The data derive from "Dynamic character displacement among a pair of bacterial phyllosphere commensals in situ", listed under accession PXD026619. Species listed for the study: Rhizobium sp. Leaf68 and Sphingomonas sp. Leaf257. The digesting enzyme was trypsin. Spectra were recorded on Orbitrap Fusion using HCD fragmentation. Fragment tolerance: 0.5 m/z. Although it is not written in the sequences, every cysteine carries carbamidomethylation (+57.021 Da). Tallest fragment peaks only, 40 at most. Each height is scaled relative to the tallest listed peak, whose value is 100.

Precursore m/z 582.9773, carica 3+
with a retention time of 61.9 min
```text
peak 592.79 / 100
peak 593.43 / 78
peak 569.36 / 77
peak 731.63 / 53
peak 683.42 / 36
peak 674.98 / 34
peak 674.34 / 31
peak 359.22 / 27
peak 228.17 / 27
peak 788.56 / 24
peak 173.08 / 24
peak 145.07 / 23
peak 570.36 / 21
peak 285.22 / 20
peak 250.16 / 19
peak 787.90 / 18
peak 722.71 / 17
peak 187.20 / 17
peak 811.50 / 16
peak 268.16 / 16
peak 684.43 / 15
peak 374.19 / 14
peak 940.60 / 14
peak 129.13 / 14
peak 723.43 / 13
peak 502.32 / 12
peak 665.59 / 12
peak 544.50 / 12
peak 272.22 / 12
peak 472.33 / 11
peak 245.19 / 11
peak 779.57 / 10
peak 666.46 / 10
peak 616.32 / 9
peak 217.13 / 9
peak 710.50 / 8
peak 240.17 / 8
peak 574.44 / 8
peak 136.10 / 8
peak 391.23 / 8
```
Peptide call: ATINYPFEKNPISPR
Confidence: 99%
Chemical formula: C80H123N21O23
Calculated mass: 1745.9101 Da
Precursor error: +0.0 ppm
Share of listed intensity explained: 59%
Bond coverage: 12 of 14
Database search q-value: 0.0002
Order not fixed by the main ion series: A1-T2, P14-R15
Fragment ions:
136.10	Y immonium
145.07	a2
173.08	b2
268.16	b3-H2O
272.22	y2
285.22	y5²⁺
359.22	y3
472.33	y4
544.50	y9²⁺
569.36	y5
570.36	y5+i
592.79	y10²⁺
674.34	y11²⁺
683.42	y6
684.43	y6+i
731.63	y12²⁺
787.90	y13²⁺
811.50	y7
940.60	y8